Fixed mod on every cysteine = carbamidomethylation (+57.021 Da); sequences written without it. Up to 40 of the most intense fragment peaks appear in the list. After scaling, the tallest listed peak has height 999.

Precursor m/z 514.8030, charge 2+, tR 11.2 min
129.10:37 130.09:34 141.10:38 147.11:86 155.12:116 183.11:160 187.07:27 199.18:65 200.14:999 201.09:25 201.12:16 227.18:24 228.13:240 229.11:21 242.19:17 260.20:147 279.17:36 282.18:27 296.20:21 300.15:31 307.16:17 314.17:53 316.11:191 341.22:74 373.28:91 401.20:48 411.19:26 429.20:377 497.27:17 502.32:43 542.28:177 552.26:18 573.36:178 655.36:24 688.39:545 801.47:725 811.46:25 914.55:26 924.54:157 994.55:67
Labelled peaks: 147.11 -> y1, 260.20 -> y2, 373.28 -> y3, 502.32 -> y4, 573.36 -> y5, 688.39 -> y6, 801.47 -> y7, 914.55 -> y8, 228.13 -> b2, 341.22 -> b3, 129.10 -> y1-H2O, 130.09 -> y1-NH3, 242.19 -> y2-H2O, 200.14 -> a2, 187.07 -> internal-DA, 199.18 -> internal-LI-CO, 201.09 -> internal-AE, 227.18 -> internal-LI, 300.15 -> internal-IDA, 314.17 -> internal-AEI, 316.11 -> internal-DAE, 429.20 -> internal-IDAE
Suggested sequence: NLIDAEIIK
Estimated confidence: 0.99
Modified residues: none
Precursor error: +0.1 ppm
Share of listed intensity explained: 80%
Backbone bonds with an ion: 8 of 8
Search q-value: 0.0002
Neutral mass: 1027.591 Da
Residues whose order the peaks leave open: none

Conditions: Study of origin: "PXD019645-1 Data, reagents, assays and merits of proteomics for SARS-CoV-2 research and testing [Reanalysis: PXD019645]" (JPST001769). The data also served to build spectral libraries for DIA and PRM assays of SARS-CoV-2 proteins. The peptides result from digestion with trypsin. Acquisition was done on Orbitrap Fusion Lumos.